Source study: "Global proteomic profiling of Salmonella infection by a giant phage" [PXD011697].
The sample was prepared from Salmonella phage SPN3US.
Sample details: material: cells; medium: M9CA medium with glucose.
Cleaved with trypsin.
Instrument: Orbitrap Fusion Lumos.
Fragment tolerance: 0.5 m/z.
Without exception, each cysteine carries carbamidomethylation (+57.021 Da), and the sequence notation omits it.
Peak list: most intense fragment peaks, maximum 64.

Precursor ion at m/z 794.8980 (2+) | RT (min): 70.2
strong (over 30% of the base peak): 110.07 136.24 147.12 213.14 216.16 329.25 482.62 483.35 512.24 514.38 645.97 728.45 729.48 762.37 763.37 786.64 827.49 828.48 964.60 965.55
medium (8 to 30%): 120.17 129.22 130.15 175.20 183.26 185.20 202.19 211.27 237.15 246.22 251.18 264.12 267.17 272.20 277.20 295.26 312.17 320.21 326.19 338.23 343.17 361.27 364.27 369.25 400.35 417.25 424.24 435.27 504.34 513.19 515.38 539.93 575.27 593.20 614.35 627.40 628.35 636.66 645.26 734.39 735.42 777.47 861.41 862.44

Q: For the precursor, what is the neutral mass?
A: 1587.781 Da, the result of (m/z minus 1.00728) times 2.

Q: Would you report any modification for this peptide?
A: Yes, it carries cyclisation to pyroglutamate on the N-terminus.

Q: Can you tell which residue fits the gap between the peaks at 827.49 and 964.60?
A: Subtraction gives 137.11, which matches the residue mass of histidine (H) (137.06).

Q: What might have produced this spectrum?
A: (pyro)-QGMPDLHVTLNAPGR (almost certain, 99%)

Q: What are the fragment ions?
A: y1+ (175.20), y3+ (329.25), y4+ (400.35), y5+ (514.38), y6+ (627.40), y7+ (728.45), y8+ (827.49), y9+ (964.60), b5+ (512.24), b7+ (762.37), b8+ (861.41), y3-NH3+ (312.17), a3+ (272.20), a4+ (369.25), a7+ (734.39), H immonium (110.07), y5+ isotope (515.38)

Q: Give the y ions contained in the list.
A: y1, y3, y4, y5, y6, y7, y8 and y9.

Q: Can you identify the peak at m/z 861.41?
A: It is b8+ at m/z 861.41: the first 8 residues (QGMPDLHV), charge 1+.

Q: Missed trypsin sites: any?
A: No site was missed.

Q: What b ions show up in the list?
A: b5, b7 and b8.